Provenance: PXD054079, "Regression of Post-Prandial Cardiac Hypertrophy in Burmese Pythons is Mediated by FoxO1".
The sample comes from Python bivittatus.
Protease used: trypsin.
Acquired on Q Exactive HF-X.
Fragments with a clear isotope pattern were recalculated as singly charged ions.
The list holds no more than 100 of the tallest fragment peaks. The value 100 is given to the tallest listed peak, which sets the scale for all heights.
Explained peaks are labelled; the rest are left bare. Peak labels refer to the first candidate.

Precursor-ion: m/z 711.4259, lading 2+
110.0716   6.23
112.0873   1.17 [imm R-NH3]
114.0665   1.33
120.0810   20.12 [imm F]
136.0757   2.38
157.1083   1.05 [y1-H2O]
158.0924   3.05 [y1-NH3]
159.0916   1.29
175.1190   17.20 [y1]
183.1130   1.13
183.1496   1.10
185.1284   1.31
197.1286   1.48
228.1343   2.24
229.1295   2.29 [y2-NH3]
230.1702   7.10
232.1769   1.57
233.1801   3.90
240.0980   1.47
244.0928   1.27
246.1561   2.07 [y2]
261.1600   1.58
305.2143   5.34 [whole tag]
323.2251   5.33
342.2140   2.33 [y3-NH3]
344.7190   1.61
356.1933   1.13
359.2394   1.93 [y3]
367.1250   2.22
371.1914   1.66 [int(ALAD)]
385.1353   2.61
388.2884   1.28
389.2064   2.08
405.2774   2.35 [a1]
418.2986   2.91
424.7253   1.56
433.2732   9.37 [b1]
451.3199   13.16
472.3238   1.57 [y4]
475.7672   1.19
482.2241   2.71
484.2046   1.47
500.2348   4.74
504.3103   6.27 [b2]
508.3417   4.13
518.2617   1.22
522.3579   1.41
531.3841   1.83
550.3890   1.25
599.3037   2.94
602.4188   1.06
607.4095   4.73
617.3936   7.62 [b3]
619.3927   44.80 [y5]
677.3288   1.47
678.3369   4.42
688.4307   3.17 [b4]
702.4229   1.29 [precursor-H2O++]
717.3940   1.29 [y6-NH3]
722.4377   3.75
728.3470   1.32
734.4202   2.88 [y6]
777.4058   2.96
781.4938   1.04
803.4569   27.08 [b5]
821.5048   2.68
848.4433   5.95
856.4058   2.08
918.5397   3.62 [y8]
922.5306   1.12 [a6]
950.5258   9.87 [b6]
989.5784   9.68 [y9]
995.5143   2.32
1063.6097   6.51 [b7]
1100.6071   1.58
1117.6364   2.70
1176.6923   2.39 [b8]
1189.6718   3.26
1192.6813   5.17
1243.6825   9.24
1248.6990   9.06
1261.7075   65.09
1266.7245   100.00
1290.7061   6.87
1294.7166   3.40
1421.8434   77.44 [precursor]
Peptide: [+304.2071]-QALADFLLAR
Estimated confidence: confident
Elemental formula: C59[13C]7H109N15[15N]2O17 | Calculated mass: 1420.8363 Da | Mass error: +0.7 ppm | From protein: Conserved oligomeric Golgi complex subunit 1 (COG1, A0A9F5J109) | Protein positions: 230-239 | Organism: Python bivittatus